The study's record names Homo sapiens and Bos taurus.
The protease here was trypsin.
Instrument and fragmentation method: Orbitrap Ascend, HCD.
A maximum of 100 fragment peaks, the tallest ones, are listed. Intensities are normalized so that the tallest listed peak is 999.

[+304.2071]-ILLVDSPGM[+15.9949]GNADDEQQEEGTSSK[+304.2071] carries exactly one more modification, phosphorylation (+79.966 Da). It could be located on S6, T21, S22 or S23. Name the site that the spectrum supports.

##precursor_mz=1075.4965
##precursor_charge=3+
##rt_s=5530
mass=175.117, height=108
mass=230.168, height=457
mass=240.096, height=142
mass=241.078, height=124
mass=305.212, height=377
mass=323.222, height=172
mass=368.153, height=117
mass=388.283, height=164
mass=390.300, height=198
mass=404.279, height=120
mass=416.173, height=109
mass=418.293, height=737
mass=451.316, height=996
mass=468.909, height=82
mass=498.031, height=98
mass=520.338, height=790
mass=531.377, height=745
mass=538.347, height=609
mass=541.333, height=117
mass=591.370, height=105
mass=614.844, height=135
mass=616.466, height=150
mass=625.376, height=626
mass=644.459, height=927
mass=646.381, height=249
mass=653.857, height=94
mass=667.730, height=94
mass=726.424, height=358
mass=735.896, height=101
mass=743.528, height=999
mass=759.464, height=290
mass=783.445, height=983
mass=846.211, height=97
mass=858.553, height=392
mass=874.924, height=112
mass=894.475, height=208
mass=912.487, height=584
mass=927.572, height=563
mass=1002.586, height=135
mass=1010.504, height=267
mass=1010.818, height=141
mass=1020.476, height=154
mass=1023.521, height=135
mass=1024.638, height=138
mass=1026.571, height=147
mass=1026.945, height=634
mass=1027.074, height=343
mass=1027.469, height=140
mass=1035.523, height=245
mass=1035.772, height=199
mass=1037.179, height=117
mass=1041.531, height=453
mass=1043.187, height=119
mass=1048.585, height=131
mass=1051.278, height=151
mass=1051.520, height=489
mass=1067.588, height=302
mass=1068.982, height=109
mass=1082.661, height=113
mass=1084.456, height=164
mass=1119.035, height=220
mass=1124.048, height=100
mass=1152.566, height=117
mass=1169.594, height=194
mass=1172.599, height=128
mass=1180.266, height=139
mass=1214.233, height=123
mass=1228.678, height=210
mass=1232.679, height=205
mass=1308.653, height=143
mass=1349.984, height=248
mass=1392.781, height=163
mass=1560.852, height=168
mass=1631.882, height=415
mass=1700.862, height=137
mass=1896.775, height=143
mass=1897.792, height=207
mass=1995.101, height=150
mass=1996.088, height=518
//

S6 accounts for y5 at 783.445, y6 at 912.487 and y7 at 1041.531, which T21 cannot do. With the modification on S6 there is a fit to y3 at 625.376, y5 at 783.445 and y6 at 912.487; with it on S22 there is not. S6 accounts for y2 at 538.347, y3 at 625.376 and y5 at 783.445, which S23 cannot do. The modification is located at S6, i.e. [+304.2071]-ILLVDS[+79.9663]PGM[+15.9949]GNADDEQQEEGTSSK[+304.2071].

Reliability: high, 99%
Annotation: tag ion = 305.212; a1 = 390.300; b1 = 418.293; y1 = 451.316; y2-H2O = 520.338; b2 = 531.377; y2 = 538.347; a3 = 616.466; y3 = 625.376; b3 = 644.459; y4 = 726.424; b4 = 743.528; y5 = 783.445; b5 = 858.553; y6-H2O = 894.475; y6 = 912.487; b6-H3PO4 = 927.572; y7-H2O = 1023.521; y7 = 1041.531; y8-NH3 = 1152.566; y8 = 1169.594; b9-H3PO4 = 1228.678; b9-H2O = 1308.653